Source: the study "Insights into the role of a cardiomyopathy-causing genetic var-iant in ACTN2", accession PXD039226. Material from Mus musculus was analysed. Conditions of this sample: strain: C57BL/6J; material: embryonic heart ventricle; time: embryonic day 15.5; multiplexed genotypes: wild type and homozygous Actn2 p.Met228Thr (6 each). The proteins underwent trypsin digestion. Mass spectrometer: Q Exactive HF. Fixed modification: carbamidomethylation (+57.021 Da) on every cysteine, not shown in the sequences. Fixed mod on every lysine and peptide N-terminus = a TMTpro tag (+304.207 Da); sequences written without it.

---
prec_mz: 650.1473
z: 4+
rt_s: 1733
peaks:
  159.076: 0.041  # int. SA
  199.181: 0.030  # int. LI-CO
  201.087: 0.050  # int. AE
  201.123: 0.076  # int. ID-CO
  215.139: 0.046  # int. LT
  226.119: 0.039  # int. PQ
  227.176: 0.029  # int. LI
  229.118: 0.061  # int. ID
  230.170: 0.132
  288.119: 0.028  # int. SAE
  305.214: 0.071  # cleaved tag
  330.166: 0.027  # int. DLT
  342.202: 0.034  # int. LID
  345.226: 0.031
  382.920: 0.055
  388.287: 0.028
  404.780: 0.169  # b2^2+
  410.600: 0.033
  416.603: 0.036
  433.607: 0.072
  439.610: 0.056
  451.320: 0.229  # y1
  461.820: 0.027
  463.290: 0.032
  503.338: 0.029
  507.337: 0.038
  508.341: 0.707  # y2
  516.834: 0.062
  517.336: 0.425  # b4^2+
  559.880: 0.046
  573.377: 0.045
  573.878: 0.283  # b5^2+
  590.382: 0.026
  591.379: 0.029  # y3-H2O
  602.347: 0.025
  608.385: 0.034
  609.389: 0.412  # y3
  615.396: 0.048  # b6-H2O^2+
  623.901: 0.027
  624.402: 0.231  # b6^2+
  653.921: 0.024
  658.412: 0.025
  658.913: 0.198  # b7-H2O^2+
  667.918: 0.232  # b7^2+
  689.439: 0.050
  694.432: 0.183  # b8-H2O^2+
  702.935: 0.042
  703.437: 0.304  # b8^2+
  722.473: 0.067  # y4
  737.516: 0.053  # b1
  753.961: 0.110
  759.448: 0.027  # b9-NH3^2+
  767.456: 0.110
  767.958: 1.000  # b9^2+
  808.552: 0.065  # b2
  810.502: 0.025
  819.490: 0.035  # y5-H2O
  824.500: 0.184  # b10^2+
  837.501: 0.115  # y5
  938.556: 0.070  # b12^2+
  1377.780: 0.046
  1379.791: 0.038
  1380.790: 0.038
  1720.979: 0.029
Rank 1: KAPQLTSAELIDLTGK
Assignment confidence: firm, 99%
Modifications: only the fixed ones; Mass error: -0.8 ppm; Explained intensity: 80%; Bond coverage: 14 of 15; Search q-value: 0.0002; Species: Mus musculus